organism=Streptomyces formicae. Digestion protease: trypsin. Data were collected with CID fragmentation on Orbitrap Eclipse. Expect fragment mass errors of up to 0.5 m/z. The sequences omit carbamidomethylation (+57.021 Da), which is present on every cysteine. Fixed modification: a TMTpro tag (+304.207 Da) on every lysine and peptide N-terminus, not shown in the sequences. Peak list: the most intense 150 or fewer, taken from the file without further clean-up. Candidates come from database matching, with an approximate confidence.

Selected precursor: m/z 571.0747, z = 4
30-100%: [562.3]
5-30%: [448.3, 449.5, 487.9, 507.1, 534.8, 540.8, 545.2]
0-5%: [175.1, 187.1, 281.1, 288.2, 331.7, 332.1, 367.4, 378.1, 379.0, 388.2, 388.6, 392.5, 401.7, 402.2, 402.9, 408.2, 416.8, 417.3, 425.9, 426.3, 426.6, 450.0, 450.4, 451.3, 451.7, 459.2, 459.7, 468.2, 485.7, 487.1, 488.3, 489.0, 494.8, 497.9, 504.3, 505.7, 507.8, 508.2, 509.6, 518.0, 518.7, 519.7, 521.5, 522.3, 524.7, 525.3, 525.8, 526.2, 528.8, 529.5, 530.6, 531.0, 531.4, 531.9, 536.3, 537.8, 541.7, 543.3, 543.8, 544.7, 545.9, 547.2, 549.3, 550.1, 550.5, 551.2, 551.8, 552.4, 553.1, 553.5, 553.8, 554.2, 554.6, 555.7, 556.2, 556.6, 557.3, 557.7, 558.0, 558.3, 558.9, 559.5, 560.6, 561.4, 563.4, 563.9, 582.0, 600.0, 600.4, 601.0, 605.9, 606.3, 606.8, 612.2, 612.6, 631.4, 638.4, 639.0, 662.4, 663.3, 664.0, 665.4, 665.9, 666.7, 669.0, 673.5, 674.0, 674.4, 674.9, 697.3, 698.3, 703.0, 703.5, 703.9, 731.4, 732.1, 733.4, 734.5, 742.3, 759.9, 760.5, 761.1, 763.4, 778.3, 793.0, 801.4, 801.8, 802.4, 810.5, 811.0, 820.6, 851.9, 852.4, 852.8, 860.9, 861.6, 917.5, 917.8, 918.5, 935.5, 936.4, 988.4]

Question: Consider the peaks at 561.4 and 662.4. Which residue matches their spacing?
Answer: Measured gap 101.0 versus residue mass 101.0: a match to threonine (T).

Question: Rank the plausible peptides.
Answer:
1) SRPPVHALLADGTTICIR | high

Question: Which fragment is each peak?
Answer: b13-H2O³⁺ 534.8; y3 448.3; y4 561.4; y5 662.4; b11²⁺ 731.4; b8²⁺ 582.0; b9²⁺ 638.4; b10²⁺ 674.0; y5+i 663.3

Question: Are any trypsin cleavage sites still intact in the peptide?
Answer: The peptide contains none.